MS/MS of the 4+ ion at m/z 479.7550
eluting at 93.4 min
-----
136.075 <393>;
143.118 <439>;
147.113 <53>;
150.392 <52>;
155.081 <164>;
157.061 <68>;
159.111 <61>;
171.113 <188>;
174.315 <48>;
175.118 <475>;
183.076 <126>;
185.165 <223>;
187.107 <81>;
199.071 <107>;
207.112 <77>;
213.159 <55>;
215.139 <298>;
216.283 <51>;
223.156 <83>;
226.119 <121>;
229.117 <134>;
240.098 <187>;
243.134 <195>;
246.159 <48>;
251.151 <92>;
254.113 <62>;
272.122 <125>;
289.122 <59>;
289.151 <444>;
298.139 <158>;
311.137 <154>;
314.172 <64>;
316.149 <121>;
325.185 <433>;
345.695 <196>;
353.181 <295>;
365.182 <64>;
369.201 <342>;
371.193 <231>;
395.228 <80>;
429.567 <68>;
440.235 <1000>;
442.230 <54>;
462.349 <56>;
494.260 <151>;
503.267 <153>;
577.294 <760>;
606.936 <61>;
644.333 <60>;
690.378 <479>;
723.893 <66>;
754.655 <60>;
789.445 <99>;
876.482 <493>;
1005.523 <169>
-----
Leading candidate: EAAVIEQAVESVLHAGHR - almost certain
Modifications: none; Formula: C82H134N26O27; Monoisotopic mass: 1914.9912 Da; Precursor error: -0.1 ppm; Intensity explained: 76%; Protein's organism: Priestia megaterium; Measured neutral mass: 1914.991 Da; Order taken from the database: E1-A3, I5-V9, G16-H17
Peak annotations: 143.118 (int(AV-CO)), 159.111 (int(SV-CO)), 171.113 (int(AV)), 175.118 (y1), 183.076 (b2-H2O), 185.165 (int(VI-CO)), 187.107 (int(SV)), 213.159 (int(VI)), 215.139 (int(IE-CO)), 223.156 (int(LH-CO)), 229.117 (int(VE)), 243.134 (int(IE)), 251.151 (int(LH)), 254.113 (b3-H2O), 272.122 (b3), 289.151 (y5(2+)), 298.139 (int(VES-H2O)), 316.149 (int(VES)), 345.695 (y6(2+)), 353.181 (b4-H2O), 369.201 (y3), 371.193 (b4), 395.228 (y7(2+)), 440.235 (y4), 442.230 (int(IEQA)), 494.260 (y9-H2O(2+)), 503.267 (y9(2+)), 577.294 (y5), 690.378 (y6), 789.445 (y7), 876.482 (y8), 1005.523 (y9)

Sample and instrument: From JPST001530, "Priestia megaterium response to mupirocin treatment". The sample comes from Priestia megaterium NBRC 15308 = ATCC 14581. Sample details: strain: NBRC 15308 (ATCC 14581). Digest: trypsin. The instrument was Q Exactive.